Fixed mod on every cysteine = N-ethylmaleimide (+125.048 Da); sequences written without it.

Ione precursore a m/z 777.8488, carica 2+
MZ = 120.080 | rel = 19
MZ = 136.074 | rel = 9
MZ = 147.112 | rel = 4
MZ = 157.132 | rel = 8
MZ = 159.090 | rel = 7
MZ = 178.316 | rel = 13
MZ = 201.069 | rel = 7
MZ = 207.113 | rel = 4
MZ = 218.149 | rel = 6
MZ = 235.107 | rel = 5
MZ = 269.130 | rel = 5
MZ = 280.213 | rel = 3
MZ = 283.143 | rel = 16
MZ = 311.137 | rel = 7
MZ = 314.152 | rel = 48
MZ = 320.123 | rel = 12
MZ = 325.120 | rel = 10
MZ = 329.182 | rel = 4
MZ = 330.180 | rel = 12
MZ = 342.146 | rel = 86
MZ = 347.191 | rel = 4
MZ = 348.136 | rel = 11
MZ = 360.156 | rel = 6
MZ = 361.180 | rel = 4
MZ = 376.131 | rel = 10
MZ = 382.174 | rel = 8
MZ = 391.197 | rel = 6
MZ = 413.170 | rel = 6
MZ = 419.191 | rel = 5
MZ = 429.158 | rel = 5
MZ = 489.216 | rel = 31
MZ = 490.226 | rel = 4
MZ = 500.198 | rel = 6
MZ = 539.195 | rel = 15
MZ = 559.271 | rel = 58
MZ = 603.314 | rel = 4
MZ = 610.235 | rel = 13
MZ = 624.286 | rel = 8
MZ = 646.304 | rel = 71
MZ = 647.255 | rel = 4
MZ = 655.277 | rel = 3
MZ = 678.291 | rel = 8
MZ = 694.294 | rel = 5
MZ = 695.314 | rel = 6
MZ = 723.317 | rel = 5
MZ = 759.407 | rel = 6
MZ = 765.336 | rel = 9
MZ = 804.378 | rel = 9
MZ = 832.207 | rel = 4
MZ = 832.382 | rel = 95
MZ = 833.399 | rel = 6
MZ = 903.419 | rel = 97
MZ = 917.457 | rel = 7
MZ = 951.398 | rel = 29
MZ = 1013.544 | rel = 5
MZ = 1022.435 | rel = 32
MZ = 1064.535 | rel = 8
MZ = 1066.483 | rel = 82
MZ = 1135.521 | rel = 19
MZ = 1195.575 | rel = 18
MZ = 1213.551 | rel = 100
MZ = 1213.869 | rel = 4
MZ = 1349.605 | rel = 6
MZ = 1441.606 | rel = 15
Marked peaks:
147.112 → y1
218.149 → y2
347.191 → y3
559.271 → y5
646.304 → y6
832.382 → y7
903.419 → y8
1066.483 → y9
1213.551 → y10
1441.606 → y11
342.146 → b2
489.216 → b3
723.317 → b5
329.182 → y3-H2O
314.152 → a2
207.113 → int. YA-CO
235.107 → int. YA
283.143 → int. FY-CO
311.137 → int. FY
348.136 → int. CF-CO
376.131 → int. CF
382.174 → int. FYA
429.158 → int. SPDE
539.195 → int. CFY
610.235 → int. CFYA
120.080 → immonium F
136.074 → immonium Y
159.090 → immonium W
Rank 1: LCFYAWSPDEAK (99%)
Share of listed intensity explained: 73%; Cleavages seen: 10 of 11

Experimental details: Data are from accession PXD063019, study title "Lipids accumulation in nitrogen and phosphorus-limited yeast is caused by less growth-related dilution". The study's record names Yarrowia lipolytica and Rhodotorula toruloides. Sample conditions: strain: IFO0880; material: cells; method: label-free data-dependent acquisition, Orbitrap Fusion Lumos. The digest was prepared with trypsin. Which fragmentation method? HCD.